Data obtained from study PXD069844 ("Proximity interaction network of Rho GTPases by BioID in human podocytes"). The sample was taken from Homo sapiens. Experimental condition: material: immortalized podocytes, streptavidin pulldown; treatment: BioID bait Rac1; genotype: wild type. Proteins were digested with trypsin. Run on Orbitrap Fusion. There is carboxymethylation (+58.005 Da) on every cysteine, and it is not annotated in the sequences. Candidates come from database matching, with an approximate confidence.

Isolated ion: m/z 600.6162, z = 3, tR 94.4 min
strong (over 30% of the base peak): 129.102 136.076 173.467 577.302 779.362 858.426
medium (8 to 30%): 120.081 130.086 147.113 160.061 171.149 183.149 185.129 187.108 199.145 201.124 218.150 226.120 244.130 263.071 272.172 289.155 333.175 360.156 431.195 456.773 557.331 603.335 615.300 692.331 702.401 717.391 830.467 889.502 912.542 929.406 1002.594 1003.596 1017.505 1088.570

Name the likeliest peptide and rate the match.
#1 DKVTIADDYSDPFDAK, probability 99%

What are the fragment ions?
120.081 [immonium F], 129.102 [y1-H2O], 130.086 [y1-NH3], 136.076 [immonium Y], 147.113 [y1], 185.129 [internal IA], 201.124 [y2-NH3], 218.150 [y2], 226.120 [b2-H2O], 244.130 [b2], 289.155 [y5^2+], 333.175 [y3], 360.156 [internal DPF], 431.195 [internal PFDA], 557.331 [b5], 577.302 [y5], 692.331 [y6], 779.362 [y7], 858.426 [b8]

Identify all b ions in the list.
b2, b5 and b8.